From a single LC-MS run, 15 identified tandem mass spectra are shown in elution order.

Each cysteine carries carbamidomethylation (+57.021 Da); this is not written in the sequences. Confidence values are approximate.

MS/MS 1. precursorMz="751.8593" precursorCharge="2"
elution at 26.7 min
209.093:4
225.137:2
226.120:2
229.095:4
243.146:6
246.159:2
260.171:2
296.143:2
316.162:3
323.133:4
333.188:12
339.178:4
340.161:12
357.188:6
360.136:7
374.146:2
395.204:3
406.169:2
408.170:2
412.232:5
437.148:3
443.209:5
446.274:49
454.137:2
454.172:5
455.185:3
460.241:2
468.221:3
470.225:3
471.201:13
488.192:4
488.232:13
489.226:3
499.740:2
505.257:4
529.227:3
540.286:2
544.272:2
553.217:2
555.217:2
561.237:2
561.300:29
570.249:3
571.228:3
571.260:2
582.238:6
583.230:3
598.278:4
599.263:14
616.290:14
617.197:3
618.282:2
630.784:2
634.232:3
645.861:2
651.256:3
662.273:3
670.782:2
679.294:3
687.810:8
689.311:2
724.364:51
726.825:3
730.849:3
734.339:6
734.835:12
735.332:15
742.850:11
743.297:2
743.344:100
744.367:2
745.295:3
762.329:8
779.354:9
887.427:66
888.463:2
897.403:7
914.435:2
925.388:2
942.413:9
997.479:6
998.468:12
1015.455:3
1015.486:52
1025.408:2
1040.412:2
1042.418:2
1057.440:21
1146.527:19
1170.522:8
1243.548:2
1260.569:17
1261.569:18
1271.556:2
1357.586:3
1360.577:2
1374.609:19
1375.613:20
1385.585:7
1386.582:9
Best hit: KNNMQYYDISAR (99%)
Ions assigned: 246.159 = y2, 333.188 = y3, 446.274 = y4, 561.300 = y5, 724.364 = y6, 887.427 = y7, 1015.486 = y8, 1146.527 = y9, 1260.569 = y10, 630.784 = y10^2, 1374.609 = y11, 687.810 = y11^2, 243.146 = b2, 357.188 = b3, 488.232 = b4, 616.290 = b5, 779.354 = b6, 942.413 = b7, 1057.440 = b8, 529.227 = b8^2, 1170.522 = b9, 316.162 = y3-NH3, 544.272 = y5-NH3, 997.479 = y8-H2O, 998.468 = y8-NH3, 499.740 = y8-NH3^2, 1243.548 = y10-NH3, 1357.586 = y11-NH3, 679.294 = y11-NH3^2, 225.137 = b2-H2O, 226.120 = b2-NH3, 339.178 = b3-H2O, 340.161 = b3-NH3, 470.225 = b4-H2O, 471.201 = b4-NH3, 598.278 = b5-H2O, 599.263 = b5-NH3, 762.329 = b6-NH3, 925.388 = b7-NH3, 1040.412 = b8-NH3, 742.850 = prec-H2O^2, 743.344 = prec-NH3^2, 229.095 = internal NN, 360.136 = internal NNM, 488.192 = internal NNMQ, 1261.569 = y10 isotope, 1375.613 = y11 isotope

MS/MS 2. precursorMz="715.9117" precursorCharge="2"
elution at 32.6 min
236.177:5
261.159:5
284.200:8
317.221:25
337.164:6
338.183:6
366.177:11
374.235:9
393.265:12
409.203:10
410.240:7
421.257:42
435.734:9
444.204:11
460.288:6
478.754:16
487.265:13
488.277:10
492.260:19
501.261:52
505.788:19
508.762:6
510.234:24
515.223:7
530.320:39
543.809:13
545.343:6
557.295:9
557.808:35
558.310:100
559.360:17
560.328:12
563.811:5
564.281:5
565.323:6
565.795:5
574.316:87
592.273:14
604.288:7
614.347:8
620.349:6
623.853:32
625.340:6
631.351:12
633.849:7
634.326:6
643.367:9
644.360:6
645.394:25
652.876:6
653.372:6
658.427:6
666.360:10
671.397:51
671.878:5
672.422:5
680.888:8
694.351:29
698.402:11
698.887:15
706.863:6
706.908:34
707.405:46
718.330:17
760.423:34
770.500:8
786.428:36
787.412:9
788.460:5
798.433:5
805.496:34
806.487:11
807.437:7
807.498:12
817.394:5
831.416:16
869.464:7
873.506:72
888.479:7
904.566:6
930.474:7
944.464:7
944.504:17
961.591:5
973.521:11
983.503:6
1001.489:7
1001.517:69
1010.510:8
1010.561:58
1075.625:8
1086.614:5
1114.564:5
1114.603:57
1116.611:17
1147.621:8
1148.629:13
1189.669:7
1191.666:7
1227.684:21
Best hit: GRSRTISENILGK (85%) / another sequence or form (15%)
Ions assigned: 317.221 = y3, 760.423 = y7, 873.506 = y8, 558.310 = b5, 671.397 = b6, 1001.517 = b9, 501.261 = b9^2, 1114.603 = b10, 557.808 = b10^2, 1227.684 = b11, 614.347 = b11^2, 869.464 = b8-H2O, 983.503 = b9-H2O, 492.260 = b9-H2O^2, 633.849 = b12-H2O^2, 530.320 = a5, 973.521 = a9, 706.908 = prec-H2O^2, 707.405 = prec-NH3^2, 284.200 = internal ILG

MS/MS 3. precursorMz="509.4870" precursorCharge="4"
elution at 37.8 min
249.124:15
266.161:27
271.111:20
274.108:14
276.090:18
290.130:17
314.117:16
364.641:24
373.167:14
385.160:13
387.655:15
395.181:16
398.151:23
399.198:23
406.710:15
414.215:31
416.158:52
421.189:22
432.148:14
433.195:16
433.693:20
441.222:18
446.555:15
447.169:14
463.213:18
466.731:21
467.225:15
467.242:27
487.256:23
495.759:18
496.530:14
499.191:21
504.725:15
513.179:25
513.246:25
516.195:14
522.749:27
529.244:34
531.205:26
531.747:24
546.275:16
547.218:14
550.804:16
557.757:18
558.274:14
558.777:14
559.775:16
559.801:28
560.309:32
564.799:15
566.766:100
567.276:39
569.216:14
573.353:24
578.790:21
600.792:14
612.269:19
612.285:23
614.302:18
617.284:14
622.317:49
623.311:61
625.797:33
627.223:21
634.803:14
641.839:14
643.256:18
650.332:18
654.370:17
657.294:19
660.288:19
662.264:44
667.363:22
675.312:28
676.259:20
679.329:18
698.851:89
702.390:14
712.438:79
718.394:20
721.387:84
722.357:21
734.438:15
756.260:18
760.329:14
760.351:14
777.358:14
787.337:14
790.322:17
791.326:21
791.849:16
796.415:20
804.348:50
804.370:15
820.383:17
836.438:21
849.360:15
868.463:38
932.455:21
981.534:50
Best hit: WMETNQLAEKDEFEHK (90%)
Ions assigned: 804.348 = y6, 932.455 = y7, 466.731 = y7^2, 566.766 = y9^2, 623.311 = y10^2, 447.169 = b3, 662.264 = b5, 790.322 = b6, 266.161 = y2-H2O, 787.337 = y6-NH3, 557.757 = y9-H2O^2, 614.302 = y10-H2O^2, 290.130 = a2

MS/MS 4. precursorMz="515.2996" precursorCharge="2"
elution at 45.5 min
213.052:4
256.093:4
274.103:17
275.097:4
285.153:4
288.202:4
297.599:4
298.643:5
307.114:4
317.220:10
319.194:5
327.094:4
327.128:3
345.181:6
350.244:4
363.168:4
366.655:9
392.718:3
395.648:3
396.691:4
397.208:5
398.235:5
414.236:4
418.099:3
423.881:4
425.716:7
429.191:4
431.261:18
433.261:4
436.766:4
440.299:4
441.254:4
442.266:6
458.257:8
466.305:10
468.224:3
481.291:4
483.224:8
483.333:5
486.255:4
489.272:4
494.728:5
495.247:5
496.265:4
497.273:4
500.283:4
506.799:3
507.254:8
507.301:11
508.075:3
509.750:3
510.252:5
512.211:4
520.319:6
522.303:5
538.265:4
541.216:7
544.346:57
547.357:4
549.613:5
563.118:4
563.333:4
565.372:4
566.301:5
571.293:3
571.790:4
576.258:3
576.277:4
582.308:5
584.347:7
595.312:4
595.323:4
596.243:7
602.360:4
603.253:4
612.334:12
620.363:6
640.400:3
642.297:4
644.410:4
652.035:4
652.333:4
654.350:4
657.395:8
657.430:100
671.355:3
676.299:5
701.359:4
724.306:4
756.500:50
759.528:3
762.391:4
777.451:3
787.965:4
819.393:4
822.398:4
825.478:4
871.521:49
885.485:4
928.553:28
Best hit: TGDVLLNGLK (99%)
Ions assigned: 317.220 = y3, 431.261 = y4, 544.346 = y5, 657.430 = y6, 756.500 = y7, 871.521 = y8, 928.553 = y9, 274.103 = b3, 486.255 = b5, 414.236 = y4-NH3, 640.400 = y6-NH3, 256.093 = b3-H2O, 285.153 = internal LNG

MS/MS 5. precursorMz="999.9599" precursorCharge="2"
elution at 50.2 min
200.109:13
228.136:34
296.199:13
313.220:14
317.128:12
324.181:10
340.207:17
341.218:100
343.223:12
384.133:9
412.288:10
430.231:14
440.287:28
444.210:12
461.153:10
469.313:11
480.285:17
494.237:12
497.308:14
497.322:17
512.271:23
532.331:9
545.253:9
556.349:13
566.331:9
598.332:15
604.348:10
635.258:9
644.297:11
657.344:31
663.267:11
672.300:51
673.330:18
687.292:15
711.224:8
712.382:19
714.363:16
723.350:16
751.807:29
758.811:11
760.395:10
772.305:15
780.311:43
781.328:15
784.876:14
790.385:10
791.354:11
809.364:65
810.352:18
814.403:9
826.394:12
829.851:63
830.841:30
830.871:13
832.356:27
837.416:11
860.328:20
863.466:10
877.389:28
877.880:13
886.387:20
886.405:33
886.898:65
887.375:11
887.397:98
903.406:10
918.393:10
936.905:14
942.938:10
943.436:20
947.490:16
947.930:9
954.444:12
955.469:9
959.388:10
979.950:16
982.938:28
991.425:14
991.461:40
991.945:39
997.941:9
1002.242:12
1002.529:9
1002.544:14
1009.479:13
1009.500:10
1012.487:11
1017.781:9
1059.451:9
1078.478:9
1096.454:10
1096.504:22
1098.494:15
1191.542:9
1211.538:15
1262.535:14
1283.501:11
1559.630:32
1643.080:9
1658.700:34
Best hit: NIIVGCMDSSLHCYTTK (99%)
Ions assigned: 512.271 = y4, 672.300 = y5, 809.364 = y6, 1009.479 = y8, 1096.504 = y9, 1211.538 = y10, 751.807 = y12^2, 1559.630 = y13, 780.311 = y13^2, 1658.700 = y14, 829.851 = y14^2, 886.387 = y15^2, 942.938 = y16^2, 228.136 = b2, 341.218 = b3, 440.287 = b4, 497.308 = b5, 657.344 = b6, 903.406 = b8, 791.354 = y6-H2O, 877.389 = y15-H2O^2, 877.880 = y15-NH3^2, 480.285 = b5-NH3, 1059.451 = b10-H2O, 918.393 = b16-NH3^2, 313.220 = a3, 469.313 = a5, 317.128 = internal VGC, 943.436 = y16^2 isotope

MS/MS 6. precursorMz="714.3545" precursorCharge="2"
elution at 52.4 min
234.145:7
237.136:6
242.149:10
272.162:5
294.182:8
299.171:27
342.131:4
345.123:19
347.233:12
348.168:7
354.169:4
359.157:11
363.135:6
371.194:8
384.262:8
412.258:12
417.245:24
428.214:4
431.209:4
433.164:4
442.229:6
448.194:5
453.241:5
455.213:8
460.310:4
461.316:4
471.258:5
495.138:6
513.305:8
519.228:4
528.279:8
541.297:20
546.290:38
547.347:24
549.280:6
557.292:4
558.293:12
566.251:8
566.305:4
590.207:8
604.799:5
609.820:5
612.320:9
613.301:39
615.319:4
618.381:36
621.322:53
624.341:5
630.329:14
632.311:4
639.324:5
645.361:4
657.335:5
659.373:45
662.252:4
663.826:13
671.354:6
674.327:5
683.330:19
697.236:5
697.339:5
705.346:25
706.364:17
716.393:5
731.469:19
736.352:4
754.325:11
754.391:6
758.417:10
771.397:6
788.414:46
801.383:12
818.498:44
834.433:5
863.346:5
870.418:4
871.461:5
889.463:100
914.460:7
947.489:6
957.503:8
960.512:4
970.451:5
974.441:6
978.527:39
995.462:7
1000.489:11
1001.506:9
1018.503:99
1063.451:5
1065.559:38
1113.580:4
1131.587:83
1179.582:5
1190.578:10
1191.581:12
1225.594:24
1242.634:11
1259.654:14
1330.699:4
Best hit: TTCSCSLASLLSK (90%)
Ions assigned: 234.145 = y2, 347.233 = y3, 460.310 = y4, 547.347 = y5, 618.381 = y6, 731.469 = y7, 818.498 = y8, 978.527 = y9, 1065.559 = y10, 1225.594 = y11, 613.301 = y11^2, 663.826 = y12^2, 363.135 = b3, 697.236 = b6, 960.512 = y9-H2O, 345.123 = b3-H2O, 863.346 = b8-H2O, 1063.451 = b10-H2O, 705.346 = prec-H2O^2, 272.162 = internal SLA, 495.138 = internal CSCS
Probably co-isolated: HVEFIGADTYFK (2+), giving 237.136 = b2, 294.182 = y2, 558.293 = y4, 754.391 = b7, 801.383 = y7, 914.460 = y8, 1190.578 = y10

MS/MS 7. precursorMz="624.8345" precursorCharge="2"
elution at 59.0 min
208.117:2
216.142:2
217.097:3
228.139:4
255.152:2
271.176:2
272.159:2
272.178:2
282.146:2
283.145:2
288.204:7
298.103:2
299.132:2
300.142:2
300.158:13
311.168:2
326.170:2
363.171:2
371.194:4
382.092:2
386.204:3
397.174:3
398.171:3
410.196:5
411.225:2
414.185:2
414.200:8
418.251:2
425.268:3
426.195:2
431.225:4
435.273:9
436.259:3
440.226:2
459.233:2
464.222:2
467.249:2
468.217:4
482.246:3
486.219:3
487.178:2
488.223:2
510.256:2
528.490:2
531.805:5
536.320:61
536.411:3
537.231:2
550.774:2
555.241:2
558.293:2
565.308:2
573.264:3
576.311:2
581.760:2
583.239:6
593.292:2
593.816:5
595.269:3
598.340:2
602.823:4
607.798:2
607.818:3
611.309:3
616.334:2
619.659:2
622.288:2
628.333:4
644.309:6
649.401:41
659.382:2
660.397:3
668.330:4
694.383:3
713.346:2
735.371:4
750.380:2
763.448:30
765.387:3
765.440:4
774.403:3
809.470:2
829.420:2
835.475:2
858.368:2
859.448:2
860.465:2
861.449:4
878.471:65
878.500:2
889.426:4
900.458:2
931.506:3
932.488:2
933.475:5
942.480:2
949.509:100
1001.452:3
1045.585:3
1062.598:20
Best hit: GELADNITFIR (99%)
Ions assigned: 288.204 = y2, 435.273 = y3, 536.320 = y4, 649.401 = y5, 763.448 = y6, 878.471 = y7, 949.509 = y8, 1062.598 = y9, 531.805 = y9^2, 300.158 = b3, 371.194 = b4, 486.219 = b5, 713.346 = b7, 271.176 = y2-NH3, 418.251 = y3-NH3, 860.465 = y7-H2O, 861.449 = y7-NH3, 431.225 = y7-NH3^2, 931.506 = y8-H2O, 932.488 = y8-NH3, 1045.585 = y9-NH3, 282.146 = b3-H2O, 468.217 = b5-H2O, 583.239 = b6-NH3, 272.159 = a3, 414.200 = internal LADN

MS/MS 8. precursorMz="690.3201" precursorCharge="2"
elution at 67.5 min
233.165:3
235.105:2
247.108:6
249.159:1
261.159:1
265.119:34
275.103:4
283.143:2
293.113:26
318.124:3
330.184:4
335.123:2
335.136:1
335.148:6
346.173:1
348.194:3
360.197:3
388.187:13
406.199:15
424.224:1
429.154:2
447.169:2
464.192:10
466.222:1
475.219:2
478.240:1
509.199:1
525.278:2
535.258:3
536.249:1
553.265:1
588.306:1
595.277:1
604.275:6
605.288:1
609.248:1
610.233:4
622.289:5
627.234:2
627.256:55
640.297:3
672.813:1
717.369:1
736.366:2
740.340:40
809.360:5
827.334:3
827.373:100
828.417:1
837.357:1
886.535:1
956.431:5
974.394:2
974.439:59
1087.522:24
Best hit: EYLFSLYECR (99%)
Ions assigned: 335.148 = y2, 464.192 = y3, 627.256 = y4, 740.340 = y5, 827.373 = y6, 974.439 = y7, 1087.522 = y8, 293.113 = b2, 406.199 = b3, 553.265 = b4, 640.297 = b5, 318.124 = y2-NH3, 447.169 = y3-NH3, 609.248 = y4-H2O, 610.233 = y4-NH3, 809.360 = y6-H2O, 956.431 = y7-H2O, 275.103 = b2-H2O, 388.187 = b3-H2O, 535.258 = b4-H2O, 622.289 = b5-H2O, 265.119 = a2, 233.165 = internal LF-CO, 261.159 = internal LF, 330.184 = internal LFS-H2O, 348.194 = internal LFS, 424.224 = internal YLF

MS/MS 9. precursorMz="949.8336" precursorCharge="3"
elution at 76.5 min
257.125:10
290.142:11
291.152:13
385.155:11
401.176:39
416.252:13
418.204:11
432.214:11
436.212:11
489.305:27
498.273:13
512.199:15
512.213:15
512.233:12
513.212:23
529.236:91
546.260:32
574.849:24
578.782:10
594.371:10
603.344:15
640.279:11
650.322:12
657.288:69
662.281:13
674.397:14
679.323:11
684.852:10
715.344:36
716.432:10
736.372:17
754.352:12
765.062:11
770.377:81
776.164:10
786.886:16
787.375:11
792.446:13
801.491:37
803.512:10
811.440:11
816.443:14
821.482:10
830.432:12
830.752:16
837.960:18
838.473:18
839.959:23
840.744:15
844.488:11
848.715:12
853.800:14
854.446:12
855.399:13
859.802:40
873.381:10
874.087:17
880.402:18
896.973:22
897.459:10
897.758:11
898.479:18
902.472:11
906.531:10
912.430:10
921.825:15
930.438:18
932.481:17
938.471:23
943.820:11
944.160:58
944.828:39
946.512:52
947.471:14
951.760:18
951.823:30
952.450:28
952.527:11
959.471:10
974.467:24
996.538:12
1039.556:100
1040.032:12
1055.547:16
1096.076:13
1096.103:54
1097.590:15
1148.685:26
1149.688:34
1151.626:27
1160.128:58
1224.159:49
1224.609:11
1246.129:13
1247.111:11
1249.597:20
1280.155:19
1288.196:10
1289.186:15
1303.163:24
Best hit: SGGAQQQISVVDQMAAQPHIPYAILPK (90%)
Ions assigned: 801.491 = y7, 1148.685 = y10, 574.849 = y10^2, 674.397 = y12^2, 896.973 = y16^2, 946.512 = y17^2, 1039.556 = y19^2, 1096.103 = y20^2, 1160.128 = y21^2, 1224.159 = y22^2, 1288.196 = y23^2, 401.176 = b5, 529.236 = b6, 657.288 = b7, 770.377 = b8, 1055.547 = b11, 1246.129 = b24^2, 1151.626 = y21-NH3^2, 512.213 = b6-NH3, 640.279 = b7-NH3, 938.471 = b10-H2O, 943.820 = prec-H2O^3, 944.160 = prec-NH3^3, 257.125 = internal QQ, 1149.688 = y10 isotope

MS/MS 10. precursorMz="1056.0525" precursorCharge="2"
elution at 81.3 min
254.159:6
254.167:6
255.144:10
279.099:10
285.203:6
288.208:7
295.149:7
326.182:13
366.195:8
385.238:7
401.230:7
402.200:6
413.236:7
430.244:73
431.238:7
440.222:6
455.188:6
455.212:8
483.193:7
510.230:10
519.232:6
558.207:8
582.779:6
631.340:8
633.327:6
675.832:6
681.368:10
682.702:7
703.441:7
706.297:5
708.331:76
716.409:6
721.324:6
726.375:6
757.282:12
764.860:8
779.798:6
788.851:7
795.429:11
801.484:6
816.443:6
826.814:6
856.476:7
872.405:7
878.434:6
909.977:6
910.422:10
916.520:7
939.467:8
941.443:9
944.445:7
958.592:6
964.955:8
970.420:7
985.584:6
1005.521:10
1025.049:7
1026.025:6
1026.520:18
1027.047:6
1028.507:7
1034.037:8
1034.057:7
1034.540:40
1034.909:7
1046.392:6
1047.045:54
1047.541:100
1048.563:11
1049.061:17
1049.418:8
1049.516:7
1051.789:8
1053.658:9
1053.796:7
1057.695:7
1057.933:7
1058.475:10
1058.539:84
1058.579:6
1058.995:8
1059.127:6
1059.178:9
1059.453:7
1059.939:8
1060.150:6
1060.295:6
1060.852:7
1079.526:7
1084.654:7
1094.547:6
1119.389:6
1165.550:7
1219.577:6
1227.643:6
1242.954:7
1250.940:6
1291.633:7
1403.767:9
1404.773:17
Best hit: RPFGLSTLIVGFDYDGTPR (90%)
Ions assigned: 430.244 = y4, 708.331 = y6, 970.420 = y8, 254.159 = b2, 401.230 = b3, 985.584 = b9, 1084.654 = b10, 1403.767 = b13, 255.144 = y2-NH3, 1047.045 = prec-H2O^2, 1047.541 = prec-NH3^2

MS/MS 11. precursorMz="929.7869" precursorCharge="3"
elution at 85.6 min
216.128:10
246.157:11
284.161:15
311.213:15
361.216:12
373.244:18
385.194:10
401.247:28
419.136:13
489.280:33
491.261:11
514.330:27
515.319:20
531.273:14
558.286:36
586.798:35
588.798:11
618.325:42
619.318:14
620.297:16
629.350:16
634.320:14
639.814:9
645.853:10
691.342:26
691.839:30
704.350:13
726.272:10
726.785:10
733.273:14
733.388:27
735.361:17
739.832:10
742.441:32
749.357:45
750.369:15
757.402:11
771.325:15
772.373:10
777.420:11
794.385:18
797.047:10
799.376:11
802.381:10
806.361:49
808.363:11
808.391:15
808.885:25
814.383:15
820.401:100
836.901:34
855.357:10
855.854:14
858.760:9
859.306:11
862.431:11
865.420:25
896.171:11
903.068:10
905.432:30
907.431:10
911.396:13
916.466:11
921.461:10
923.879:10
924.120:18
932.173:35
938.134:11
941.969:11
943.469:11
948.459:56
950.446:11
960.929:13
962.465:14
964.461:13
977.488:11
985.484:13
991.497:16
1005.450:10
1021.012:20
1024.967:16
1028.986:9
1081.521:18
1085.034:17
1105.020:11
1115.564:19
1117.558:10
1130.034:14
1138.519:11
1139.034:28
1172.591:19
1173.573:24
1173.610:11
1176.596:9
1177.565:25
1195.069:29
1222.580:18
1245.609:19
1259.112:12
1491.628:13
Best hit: TNKFELEKEFDSFGPLVDCWVAR (99%)
Ions assigned: 246.157 = y2, 691.342 = y5, 806.361 = y6, 905.432 = y7, 1115.564 = y9, 558.286 = y9^2, 1172.591 = y10, 586.798 = y10^2, 1222.580 = y20^2, 491.261 = b4, 620.297 = b5, 733.388 = b6, 862.431 = b7, 808.391 = b13^2, 836.901 = b14^2, 941.969 = b16^2, 991.497 = b17^2, 799.376 = b13-H2O^2, 924.120 = prec-NH3^3, 808.885 = b13^2 isotope

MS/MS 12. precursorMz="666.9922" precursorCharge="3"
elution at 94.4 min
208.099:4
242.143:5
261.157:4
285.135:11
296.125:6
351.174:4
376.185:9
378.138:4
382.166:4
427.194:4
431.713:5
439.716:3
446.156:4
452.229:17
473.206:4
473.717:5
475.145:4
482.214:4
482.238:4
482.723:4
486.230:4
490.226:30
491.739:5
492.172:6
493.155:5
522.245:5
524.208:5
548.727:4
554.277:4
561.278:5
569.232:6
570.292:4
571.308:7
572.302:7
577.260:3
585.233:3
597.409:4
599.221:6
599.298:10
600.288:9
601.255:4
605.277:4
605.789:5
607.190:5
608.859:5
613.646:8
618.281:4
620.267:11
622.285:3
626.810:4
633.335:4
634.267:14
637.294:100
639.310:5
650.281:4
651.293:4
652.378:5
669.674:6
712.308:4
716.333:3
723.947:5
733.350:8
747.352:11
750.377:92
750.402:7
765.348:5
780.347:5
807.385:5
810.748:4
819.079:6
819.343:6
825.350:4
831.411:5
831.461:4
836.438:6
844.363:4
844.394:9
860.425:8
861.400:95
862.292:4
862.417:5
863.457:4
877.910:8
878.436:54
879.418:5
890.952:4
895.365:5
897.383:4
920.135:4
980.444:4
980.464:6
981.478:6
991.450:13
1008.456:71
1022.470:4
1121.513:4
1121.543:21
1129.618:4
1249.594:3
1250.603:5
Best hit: NLSHFFDFIQLFNDNK (99%)
Ions assigned: 261.157 = y2, 376.185 = y3, 490.226 = y4, 637.294 = y5, 750.377 = y6, 878.436 = y7, 439.716 = y7^2, 452.229 = b4, 599.298 = b5, 861.400 = b7, 1008.456 = b8, 1121.543 = b9, 561.278 = b9^2, 1249.594 = b10, 473.206 = y4-NH3, 620.267 = y5-NH3, 733.350 = y6-NH3, 860.425 = y7-H2O, 877.910 = y14-NH3^2, 844.363 = b7-NH3, 991.450 = b8-NH3, 980.464 = a8, 285.135 = internal HF, 1250.603 = b10 isotope

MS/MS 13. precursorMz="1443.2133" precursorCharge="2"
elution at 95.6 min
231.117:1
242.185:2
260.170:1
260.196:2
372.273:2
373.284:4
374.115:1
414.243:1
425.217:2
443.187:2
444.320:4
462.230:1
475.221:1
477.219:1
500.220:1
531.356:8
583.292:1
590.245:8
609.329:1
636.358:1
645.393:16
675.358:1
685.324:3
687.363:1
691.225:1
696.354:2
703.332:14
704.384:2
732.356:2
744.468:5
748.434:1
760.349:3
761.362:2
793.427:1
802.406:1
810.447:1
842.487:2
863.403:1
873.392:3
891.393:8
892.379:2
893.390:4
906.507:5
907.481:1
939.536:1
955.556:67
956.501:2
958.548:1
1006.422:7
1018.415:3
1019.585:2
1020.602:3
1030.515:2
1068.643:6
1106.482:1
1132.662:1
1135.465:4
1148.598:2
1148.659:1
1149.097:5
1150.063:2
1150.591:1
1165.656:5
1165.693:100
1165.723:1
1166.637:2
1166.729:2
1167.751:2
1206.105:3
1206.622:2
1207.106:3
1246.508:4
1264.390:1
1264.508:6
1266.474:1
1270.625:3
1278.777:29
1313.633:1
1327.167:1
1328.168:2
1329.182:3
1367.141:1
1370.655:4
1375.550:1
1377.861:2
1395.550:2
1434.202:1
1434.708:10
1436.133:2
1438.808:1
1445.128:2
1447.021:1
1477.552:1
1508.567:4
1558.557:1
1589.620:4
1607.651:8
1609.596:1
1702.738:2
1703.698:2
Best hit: TMLEDLGMDEEEDVIPLPNVNSAILK (99%)
Ions assigned: 260.196 = y2, 373.284 = y3, 444.320 = y4, 531.356 = y5, 645.393 = y6, 744.468 = y7, 955.556 = y9, 1068.643 = y10, 1165.693 = y11, 1278.777 = y12, 1377.861 = y13, 1148.598 = y21^2, 1206.105 = y22^2, 1270.625 = y23^2, 1327.167 = y24^2, 475.221 = b4, 590.245 = b5, 703.332 = b6, 760.349 = b7, 891.393 = b8, 1006.422 = b9, 1135.465 = b10, 1264.508 = b11, 1508.567 = b13, 1607.651 = b14, 242.185 = y2-H2O, 1148.659 = y11-NH3, 685.324 = b6-H2O, 873.392 = b8-H2O, 1246.508 = b11-H2O, 1375.550 = b12-H2O, 1589.620 = b14-H2O, 1702.738 = b15-H2O, 732.356 = a7, 863.403 = a8, 1434.202 = prec-H2O^2, 1434.708 = prec-NH3^2, 425.217 = internal PNVN, 1149.097 = y21^2 isotope

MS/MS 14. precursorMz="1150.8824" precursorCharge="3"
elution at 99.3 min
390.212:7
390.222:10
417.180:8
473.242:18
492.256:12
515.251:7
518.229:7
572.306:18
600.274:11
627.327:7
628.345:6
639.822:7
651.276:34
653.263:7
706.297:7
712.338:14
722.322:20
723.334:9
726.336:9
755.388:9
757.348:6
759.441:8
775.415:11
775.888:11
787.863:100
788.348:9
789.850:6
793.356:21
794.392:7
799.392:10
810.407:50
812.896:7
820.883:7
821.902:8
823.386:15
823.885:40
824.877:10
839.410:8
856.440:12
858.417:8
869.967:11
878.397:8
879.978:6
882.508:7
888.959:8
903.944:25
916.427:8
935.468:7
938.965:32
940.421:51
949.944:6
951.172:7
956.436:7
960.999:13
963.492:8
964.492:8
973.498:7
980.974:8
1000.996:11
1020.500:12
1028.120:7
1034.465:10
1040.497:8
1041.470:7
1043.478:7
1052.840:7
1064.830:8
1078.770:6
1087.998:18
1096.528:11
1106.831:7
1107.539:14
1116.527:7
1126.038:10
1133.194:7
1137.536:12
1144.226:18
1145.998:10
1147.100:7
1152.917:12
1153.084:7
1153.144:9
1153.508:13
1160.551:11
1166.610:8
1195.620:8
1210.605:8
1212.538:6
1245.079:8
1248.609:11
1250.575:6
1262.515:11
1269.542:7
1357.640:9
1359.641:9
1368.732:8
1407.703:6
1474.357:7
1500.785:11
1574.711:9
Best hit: DPLFVYDLGSAVGDVAWAPYSSTVFAACTADGK (90%)
Ions assigned: 651.276 = y6, 722.322 = y7, 793.356 = y8, 940.421 = y9, 1574.711 = y15, 787.863 = y15^2, 823.386 = y16^2, 916.427 = y17^2, 473.242 = b4, 572.306 = b5, 963.492 = b8, 1020.500 = b9, 1107.539 = b10, 1160.551 = b11-H2O, 964.492 = b8 isotope

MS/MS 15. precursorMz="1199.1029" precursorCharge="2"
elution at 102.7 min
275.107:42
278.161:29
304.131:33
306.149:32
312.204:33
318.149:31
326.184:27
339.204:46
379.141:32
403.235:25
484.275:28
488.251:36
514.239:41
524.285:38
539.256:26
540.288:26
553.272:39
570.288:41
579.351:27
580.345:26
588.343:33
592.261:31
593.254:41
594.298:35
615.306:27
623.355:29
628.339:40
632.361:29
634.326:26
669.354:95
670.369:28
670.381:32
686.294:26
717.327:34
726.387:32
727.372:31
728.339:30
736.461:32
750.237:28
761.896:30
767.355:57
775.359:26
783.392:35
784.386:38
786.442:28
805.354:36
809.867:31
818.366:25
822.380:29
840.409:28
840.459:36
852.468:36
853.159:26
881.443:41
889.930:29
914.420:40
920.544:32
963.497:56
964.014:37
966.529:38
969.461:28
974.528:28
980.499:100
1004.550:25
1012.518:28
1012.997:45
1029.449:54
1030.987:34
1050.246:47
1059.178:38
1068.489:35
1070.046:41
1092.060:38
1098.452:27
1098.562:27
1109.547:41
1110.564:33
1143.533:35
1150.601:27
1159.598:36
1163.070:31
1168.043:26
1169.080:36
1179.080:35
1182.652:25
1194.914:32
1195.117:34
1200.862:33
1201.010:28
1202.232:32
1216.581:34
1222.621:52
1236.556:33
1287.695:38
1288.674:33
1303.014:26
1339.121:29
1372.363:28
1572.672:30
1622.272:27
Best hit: GLIDGNVDFMLIETIFDTANAK (90%)
Ions assigned: 403.235 = y4, 980.499 = y9, 1109.547 = y10, 1222.621 = y11, 570.288 = b6, 669.354 = b7, 784.386 = b8, 1288.674 = b12, 963.497 = y9-NH3, 553.272 = b6-NH3, 767.355 = b8-NH3, 914.420 = b9-NH3

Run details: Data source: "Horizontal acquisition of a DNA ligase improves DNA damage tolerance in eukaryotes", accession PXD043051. The sample under study is from Adineta vaga. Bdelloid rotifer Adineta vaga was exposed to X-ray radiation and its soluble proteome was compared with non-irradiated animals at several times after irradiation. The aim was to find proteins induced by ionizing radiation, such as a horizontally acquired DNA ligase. The sample: material: whole animal soluble protein extract. enzyme=trypsin. Mass spectrometer: timsTOF Pro.